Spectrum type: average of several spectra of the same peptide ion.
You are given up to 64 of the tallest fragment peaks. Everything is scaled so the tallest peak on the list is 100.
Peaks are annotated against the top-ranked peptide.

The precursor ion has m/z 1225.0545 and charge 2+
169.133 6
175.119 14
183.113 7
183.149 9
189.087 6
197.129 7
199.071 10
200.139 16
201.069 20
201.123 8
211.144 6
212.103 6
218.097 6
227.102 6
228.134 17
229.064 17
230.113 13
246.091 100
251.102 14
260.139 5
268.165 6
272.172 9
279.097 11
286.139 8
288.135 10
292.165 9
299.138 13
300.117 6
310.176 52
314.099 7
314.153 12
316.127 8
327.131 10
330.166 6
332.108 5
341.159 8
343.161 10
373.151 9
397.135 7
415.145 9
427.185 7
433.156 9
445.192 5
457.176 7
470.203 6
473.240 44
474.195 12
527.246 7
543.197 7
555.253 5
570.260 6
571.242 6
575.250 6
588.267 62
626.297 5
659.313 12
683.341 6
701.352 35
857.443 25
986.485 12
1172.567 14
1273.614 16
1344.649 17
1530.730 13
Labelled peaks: internal-NI-CO at 200.139 | internal-TQ-H2O at 212.103 | a2 at 218.097 | internal-NI at 228.134 | b2-NH3 at 229.064 | internal-TQ at 230.113 | b2 at 246.091 | internal-N[Deamidated]Y-CO at 251.102 | internal-TW-CO at 260.139 | internal-N[Deamidated]Y at 279.097 | internal-EGV at 286.139 | internal-TW at 288.135 | y2-H2O at 292.165 | internal-YY-CO at 299.138 | y2 at 310.176 | internal-DTD-H2O at 314.099 | internal-WE at 316.127 | internal-YY at 327.131 | internal-IDT at 330.166 | internal-DTD at 332.108 | internal-NID at 343.161 | internal-WEG at 373.151 | internal-DTDT at 433.156 | internal-IDTD at 445.192 | b4-NH3 at 457.176 | y3 at 473.240 | internal-TWEG at 474.195 | internal-LN[Deamidated]YY at 555.253 | y4-H2O at 570.260 | y4-NH3 at 571.242 | b5 at 575.250 | y4 at 588.267 | y5 at 701.352 | y7 at 857.443 | y8 at 986.485 | y9 at 1172.567 | y10 at 1273.614 | y11 at 1344.649 | y12 at 1530.730
Peptide: MNIDTDTQWATWEGVLN[Deamidated]YYK
How sure: confident, 99%
Modifications: deamidation on N17 | Elemental formula: C111H157N25O36S | Calculated mass: 2448.0944 Da | Explained intensity: 76% | Cleavages seen: 12 of 19 | Protein: Fructose-bisphosphate aldolase class 2 (fbaA, P0AB71) | Position in protein: 286-305

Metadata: This one is from Escherichia coli. Which fragmentation method? HCD.